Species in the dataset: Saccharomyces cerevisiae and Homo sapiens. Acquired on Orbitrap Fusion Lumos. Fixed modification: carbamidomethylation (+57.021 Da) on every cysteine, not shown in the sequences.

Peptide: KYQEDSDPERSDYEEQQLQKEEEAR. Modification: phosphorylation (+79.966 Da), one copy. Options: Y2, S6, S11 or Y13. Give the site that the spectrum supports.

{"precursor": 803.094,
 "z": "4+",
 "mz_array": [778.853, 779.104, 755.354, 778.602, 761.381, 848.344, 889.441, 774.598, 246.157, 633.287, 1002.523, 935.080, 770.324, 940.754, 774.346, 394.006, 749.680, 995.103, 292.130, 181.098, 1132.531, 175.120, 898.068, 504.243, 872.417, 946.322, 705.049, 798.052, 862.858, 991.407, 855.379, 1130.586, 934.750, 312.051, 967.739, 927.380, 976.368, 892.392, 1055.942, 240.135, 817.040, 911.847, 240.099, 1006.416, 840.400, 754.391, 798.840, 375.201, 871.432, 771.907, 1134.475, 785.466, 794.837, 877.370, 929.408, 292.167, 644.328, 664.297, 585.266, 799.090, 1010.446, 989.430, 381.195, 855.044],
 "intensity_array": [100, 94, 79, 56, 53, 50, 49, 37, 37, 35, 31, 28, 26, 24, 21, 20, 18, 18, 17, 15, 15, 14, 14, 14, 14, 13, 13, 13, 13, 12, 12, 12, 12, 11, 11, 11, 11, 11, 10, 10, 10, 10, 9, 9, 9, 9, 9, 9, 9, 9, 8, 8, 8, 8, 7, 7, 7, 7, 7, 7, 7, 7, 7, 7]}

There is a fit between b2 at 292.167 and b5 at 664.297 and S6, and none between b2 at 292.167 and b5 at 664.297 and Y2. A modification at S6 accounts for y18³⁺ at 755.354, b7 at 946.322 and y18²⁺ at 1132.531, whereas one at S11 does not. Evidence: y18³⁺ at 755.354, b7 at 946.322 and y18²⁺ at 1132.531. Fits S6. Does not fit Y13. Modified at S6: KYQEDS[Phospho]DPERSDYEEQQLQKEEEAR.

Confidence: almost certain, 98%
Peak assignments: 175.120: y1 +R, 246.157: y2 +A, 375.201: y3 +E, 504.243: y4 +E, 633.287: y5 +E, 761.381: y6 +K, 381.195: y6²⁺, 889.441: y7 +Q, 1002.523: y8 +L, 1130.586: y9 +Q, 840.400: y13²⁺, 1132.531: y18²⁺, 755.354: y18³⁺, 292.167: b2 +KY, 664.297: b5 +QED, 946.322: b7 +S[Phospho]D, 911.847: b14²⁺, 976.368: b15²⁺ +E, 871.432: y7-H2O, 872.417: y7-NH3, 848.344: b7-H3PO4, 862.858: b14-H3PO4²⁺, 927.380: b15-H3PO4²⁺, 991.407: b16-H3PO4²⁺, 778.602: p-H3PO4⁴⁺, 798.840: p-NH3⁴⁺, 292.130: int. YQ, 585.266: int. PERSD, 778.853: p-H3PO4⁴⁺ isotope, 779.104: p-H3PO4⁴⁺ 2nd isotope, 799.090: p-NH3⁴⁺ isotope